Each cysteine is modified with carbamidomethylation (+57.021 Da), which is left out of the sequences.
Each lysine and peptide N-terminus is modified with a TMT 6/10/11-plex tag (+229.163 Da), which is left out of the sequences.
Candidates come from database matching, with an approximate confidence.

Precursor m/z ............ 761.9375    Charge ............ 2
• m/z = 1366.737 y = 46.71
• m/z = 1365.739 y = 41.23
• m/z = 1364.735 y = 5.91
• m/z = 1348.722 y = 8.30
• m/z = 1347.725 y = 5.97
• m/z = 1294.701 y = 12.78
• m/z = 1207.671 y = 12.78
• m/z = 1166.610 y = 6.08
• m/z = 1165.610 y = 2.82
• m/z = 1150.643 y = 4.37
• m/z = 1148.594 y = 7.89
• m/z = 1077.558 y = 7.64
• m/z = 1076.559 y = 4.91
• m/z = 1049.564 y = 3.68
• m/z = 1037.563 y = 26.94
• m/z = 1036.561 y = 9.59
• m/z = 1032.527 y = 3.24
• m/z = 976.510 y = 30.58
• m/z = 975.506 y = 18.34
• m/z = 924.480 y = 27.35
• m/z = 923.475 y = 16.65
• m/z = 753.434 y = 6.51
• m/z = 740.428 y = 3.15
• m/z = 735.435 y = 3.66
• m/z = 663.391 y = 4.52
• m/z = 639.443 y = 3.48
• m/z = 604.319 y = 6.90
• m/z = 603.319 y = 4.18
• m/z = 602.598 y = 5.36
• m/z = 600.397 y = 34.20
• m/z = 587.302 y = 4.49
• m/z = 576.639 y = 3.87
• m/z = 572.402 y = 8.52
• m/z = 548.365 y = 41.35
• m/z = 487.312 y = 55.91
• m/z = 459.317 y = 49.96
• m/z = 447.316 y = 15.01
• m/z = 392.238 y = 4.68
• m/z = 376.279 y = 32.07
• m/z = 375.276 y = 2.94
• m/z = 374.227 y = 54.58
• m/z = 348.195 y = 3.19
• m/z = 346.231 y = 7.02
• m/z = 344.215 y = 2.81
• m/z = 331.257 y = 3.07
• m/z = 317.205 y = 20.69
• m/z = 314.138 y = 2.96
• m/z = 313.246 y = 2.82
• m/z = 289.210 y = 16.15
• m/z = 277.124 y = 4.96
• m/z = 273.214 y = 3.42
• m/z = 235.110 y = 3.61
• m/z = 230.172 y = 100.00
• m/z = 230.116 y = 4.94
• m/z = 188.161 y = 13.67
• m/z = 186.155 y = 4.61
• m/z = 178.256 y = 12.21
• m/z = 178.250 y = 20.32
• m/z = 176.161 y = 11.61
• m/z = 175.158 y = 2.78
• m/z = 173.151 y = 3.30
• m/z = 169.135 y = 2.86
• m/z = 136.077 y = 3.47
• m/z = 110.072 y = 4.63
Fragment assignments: 230.172 is whole tag, 277.124 is internal IM[+31.9898], 289.210 is a1, 314.138 is internal PDT, 317.205 is b1, 346.231 is a2, 374.227 is b2, 376.279 is y1, 447.316 is y2, 459.317 is a3, 487.312 is b3, 548.365 is y3, 572.402 is a4, 600.397 is b4, 663.391 is y4, 923.475 is y6, 975.506 is b7, 1036.561 is y7, 1076.559 is b8
Interpretation: SGIIM[+31.9898]PDTAK (fairly high)
Monoisotopic mass: 1521.8478 Da; Share of listed intensity explained: 55%; Bond coverage: 8 of 9; Protein: Co-chaperonin GroES (groES, B8FNT6); Taxon: Desulfitobacterium hafniense; Order taken from the database: M5-P6

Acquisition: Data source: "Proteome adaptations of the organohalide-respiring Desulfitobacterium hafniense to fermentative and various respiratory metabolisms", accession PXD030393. The sample derives from Desulfitobacterium hafniense DCB-2. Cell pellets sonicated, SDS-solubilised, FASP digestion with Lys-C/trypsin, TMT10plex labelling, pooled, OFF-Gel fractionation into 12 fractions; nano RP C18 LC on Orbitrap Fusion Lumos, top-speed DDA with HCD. The sample: strain: DCB-2; material: cells; extract: OFF-Gel peptide fraction; fraction: 04. The protease used was trypsin. Data were collected with HCD fragmentation on Orbitrap Fusion Lumos.